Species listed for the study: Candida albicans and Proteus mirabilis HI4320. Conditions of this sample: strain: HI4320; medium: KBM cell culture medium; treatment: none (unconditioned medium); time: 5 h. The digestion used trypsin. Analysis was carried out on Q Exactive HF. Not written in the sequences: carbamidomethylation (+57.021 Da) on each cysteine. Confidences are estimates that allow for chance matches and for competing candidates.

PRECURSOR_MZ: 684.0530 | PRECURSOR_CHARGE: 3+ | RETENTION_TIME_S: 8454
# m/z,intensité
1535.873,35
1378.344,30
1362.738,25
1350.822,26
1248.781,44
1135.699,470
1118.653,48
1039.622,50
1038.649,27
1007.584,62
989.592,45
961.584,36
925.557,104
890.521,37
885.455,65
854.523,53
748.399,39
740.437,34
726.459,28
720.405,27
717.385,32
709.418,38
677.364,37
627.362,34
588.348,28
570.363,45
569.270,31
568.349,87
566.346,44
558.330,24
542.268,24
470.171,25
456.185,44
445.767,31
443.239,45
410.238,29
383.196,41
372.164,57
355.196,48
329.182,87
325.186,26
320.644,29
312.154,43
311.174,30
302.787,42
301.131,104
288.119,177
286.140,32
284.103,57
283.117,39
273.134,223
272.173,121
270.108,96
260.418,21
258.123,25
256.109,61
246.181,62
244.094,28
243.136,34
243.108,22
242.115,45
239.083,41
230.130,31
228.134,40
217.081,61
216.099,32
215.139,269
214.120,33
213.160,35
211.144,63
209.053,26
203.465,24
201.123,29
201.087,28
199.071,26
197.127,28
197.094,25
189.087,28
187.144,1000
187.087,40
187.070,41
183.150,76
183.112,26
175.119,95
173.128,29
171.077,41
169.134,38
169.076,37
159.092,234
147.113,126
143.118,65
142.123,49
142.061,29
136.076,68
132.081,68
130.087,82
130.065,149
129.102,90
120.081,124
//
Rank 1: TLNWADTLPLAQRPNLVK, very high, 99%
PTMs: none
Cleavages seen: 12 of 17
Observed mass: 2049.137 Da
Assignments:
- 187.144: a(2)
- 1135.699: y(10)
- 215.139: b(2)
- 159.092: immonium W
- 273.134: NW-CO internal
- 288.119: ADT internal
- 147.113: y(1)
- 301.131: NW internal
- 925.557: y(8)
- 270.108: ADT-H2O internal
- 129.102: y(1)-H2O
- 329.182: b(3)
- 568.349: y(10)^2
- 130.087: y(1)-NH3
- 183.150: LP-CO internal
- 211.144: LP internal
- 246.181: y(2)
- 217.081: DT internal
- 372.164: NWA internal
- 854.523: y(7)
- 1118.653: y(10)-NH3
- 570.363: y(5)
- 1248.781: y(11)
- 312.154: b(3)-NH3
- 187.070: AD internal
- 228.134: LN internal
- 213.160: LV internal
- 1535.873: y(14)
- 569.270: b(5)-NH3
- 230.130: WA-CO internal
- 311.174: b(3)-H2O
- 410.238: PLAQ internal
- 189.087: DT-CO internal
- 726.459: y(6)
- 197.127: b(2)-H2O
- 1038.649: y(9)
- 325.186: PNL internal
- 199.071: DT-H2O internal
- 258.123: WA internal